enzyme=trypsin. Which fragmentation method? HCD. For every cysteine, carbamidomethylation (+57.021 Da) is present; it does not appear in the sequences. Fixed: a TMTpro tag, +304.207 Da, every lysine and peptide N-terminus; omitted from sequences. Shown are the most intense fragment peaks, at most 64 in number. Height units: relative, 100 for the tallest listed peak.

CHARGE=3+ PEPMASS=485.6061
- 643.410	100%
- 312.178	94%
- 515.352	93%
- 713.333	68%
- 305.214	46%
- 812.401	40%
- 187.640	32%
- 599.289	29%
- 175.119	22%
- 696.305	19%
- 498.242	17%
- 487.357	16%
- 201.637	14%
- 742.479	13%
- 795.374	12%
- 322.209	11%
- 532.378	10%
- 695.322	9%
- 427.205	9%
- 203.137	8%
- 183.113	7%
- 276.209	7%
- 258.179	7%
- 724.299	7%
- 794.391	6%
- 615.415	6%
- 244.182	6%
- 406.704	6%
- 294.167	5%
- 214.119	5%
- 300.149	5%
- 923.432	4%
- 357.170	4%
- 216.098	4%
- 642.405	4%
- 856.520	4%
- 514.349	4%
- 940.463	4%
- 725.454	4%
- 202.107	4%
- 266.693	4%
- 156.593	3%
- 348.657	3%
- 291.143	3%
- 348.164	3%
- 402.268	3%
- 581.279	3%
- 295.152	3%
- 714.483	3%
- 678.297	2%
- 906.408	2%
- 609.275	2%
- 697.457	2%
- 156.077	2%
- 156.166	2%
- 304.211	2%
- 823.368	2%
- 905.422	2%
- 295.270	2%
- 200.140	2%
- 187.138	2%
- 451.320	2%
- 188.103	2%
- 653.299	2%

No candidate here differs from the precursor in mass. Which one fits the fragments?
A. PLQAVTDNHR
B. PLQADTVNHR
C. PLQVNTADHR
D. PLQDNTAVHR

C, that is, PLQVNTADHR. b and y ions matched to peaks: 9 for A, 9 for B, 17 for C and 9 for D.

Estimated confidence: high, 99%
What each peak is: 643.410: b3 | 312.178: y2 | 515.352: b2 | 713.333: y6 | 305.214: tag ion | 812.401: y7 | 599.289: y5 | 175.119: y1 | 696.305: y6-NH3 | 498.242: y4 | 487.357: a2 | 742.479: b4 | 795.374: y7-NH3 | 695.322: y6-H2O | 427.205: y3 | 794.391: y7-H2O | 615.415: a3 | 406.704: y7²⁺ | 294.167: y2-H2O | 214.119: internal VN | 300.149: y5²⁺ | 923.432: y8-NH3 | 357.170: y6²⁺ | 216.098: internal NT | 856.520: b5 | 940.463: y8 | 725.454: b4-NH3 | 156.593: y2²⁺ | 348.657: y6-NH3²⁺ | 291.143: y5-H2O²⁺ | 348.164: y6-H2O²⁺ | 402.268: b1 | 581.279: y5-H2O | 295.152: y2-NH3 | 714.483: a4 | 188.103: internal NT-CO